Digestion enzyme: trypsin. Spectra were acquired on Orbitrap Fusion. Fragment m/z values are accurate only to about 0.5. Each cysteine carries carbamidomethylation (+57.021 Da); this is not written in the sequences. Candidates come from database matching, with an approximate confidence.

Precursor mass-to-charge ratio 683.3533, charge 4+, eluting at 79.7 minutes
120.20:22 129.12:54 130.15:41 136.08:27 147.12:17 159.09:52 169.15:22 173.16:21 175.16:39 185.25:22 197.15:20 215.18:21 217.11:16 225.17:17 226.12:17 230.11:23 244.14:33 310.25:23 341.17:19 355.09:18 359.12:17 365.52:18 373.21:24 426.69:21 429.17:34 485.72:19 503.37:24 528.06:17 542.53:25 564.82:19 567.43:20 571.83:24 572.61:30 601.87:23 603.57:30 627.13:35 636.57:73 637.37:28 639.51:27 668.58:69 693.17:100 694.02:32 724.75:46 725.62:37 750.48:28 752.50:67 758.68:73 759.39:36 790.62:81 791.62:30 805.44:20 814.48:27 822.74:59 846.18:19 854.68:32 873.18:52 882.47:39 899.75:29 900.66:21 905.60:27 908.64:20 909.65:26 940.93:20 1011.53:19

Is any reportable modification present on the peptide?
Yes, the following: oxidation on M16.

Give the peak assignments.
y13++ at 790.62; y11++ at 668.58; b7 at 752.50; y12++ at 724.75; y1 at 175.16; b2 at 244.14; y14++ at 854.68; b6 at 639.51; y3 at 373.21; y16++ at 940.93; b2-H2O at 226.12

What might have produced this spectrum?
ENAKPVIVATQMLESM[+15.9949]IENSRPTR (confidence 0.99)

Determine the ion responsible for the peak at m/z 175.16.
m/z 175.16 represents y1, namely the last residue (R), charge 1+.

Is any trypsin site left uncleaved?
None were missed.